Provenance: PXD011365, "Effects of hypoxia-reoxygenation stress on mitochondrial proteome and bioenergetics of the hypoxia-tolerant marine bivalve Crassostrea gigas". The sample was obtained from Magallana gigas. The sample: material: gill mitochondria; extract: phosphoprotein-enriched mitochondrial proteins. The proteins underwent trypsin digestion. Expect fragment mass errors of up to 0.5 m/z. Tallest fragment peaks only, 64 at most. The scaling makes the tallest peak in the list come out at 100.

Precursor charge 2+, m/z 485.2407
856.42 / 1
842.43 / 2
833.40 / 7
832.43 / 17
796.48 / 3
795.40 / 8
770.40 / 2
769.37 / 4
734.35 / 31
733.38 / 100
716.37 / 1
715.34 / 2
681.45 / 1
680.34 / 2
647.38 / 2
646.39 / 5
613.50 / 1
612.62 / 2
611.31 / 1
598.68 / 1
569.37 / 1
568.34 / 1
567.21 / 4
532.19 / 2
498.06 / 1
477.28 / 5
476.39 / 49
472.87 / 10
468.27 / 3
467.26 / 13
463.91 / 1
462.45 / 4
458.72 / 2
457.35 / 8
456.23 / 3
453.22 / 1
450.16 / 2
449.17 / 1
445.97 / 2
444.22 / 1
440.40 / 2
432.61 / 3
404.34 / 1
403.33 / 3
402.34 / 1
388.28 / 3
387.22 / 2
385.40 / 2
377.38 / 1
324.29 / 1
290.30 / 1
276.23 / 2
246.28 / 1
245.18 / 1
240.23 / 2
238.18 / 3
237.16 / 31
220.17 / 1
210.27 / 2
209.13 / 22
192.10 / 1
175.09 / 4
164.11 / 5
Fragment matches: 175.09 y1 | 209.13 a2 | 237.16 b2 | 403.33 y3 | 404.34 y3 13C | 476.39 parent-H2O++ | 532.19 y4 | 567.21 b5 | 568.34 b5 13C | 646.39 y5 | 647.38 y5 13C | 715.34 y6-H2O | 733.38 y6 | 734.35 y6 13C | 795.40 b7 | 796.48 b7 13C | 832.43 y7 | 833.40 y7 13C
Best match: HVSNELDR [high]
Modified residues: none
Molecular formula: C39H64N14O15
Error: -0.7 ppm
Intensity explained: 72%
Backbone bonds with an ion: 6 of 7
Measured neutral mass: 968.467 Da
Order not shown by the fragments: L6-D7